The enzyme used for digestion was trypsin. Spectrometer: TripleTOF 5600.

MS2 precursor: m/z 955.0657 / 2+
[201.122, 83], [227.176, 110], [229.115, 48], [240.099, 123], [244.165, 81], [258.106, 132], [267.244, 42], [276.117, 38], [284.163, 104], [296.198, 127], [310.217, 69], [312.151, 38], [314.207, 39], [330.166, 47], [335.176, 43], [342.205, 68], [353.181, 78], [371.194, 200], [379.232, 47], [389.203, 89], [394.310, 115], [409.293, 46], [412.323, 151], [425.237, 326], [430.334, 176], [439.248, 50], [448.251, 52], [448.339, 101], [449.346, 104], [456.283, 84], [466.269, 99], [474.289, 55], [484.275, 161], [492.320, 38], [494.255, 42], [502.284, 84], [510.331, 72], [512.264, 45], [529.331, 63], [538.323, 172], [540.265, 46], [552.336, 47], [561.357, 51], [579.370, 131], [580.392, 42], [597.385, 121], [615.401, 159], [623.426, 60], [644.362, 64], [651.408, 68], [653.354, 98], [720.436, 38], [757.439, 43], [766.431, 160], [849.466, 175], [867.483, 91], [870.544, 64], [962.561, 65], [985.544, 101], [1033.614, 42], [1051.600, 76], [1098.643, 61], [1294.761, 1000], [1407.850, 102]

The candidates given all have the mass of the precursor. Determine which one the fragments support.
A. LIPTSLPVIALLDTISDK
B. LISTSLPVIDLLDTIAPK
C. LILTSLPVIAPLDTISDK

LISTSLPVIDLLDTIAPK, candidate B. The number of matched b and y ions is 1 for A, 12 for B and 1 for C.

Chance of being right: 0.99
Interpreted peaks: 227.176: b2; 244.165: y2; 258.106: internal STS-H2O; 276.117: internal STS; 296.198: b3-H2O; 314.207: b3; 330.166: internal LDT; 342.205: internal IDL; 389.203: internal ISTS; 425.237: internal PVID; 474.289: a5; 484.275: b5-H2O; 502.284: b5; 529.331: y5; 538.323: internal PVIDL; 644.362: y6; 651.408: internal PVIDLL; 757.439: y7; 870.544: y8; 985.544: y9; 1098.643: y10; 1294.761: y12; 1407.850: y13